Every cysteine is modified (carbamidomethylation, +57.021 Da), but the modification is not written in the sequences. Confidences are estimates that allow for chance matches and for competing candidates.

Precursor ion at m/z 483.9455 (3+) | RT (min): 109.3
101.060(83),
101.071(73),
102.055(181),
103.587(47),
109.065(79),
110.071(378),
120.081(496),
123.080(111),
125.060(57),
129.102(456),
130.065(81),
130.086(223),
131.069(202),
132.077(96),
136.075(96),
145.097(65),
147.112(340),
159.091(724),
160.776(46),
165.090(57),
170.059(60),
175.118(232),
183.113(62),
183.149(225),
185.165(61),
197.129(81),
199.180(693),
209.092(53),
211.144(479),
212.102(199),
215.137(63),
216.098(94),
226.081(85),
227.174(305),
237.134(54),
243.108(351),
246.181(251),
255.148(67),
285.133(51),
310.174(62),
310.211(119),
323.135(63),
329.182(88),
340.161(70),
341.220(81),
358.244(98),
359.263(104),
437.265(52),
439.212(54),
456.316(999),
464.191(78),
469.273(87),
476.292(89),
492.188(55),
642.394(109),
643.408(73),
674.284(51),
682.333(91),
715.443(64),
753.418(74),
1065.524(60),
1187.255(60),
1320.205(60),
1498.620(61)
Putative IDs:
#1 LLNQPNQWPLVK: 99%
PTMs: none
Chemical formula: C68H108N18O17
Mass error: +0.5 ppm
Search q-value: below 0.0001
Protein: Junction plakoglobin (Jup, Q02257)
Location: 488-499
Stretches of unproven order: P5-Q7
Ion assignments: y1 147.112, y2 246.181, y3 359.263, y4 456.316, y5 642.394, b2 227.174, b3 341.220, b4 469.273, y1-H2O 129.102, y1-NH3 130.086, a2 199.180, internal PLV 310.211, internal NQP 340.161, immonium Q 101.071, immonium W 159.091

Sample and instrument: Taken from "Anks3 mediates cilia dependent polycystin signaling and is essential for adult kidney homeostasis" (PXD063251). Sample origin: Mus musculus. Sample conditions: strain: Pkd1 flox/flox; Pax8rtTA; TetOCre; material: primary kidney cell culture; extract: anti-Anks3 immunoprecipitate, 75 kDa gel band. The digestion used trypsin. Spectrometer: Q Exactive Plus.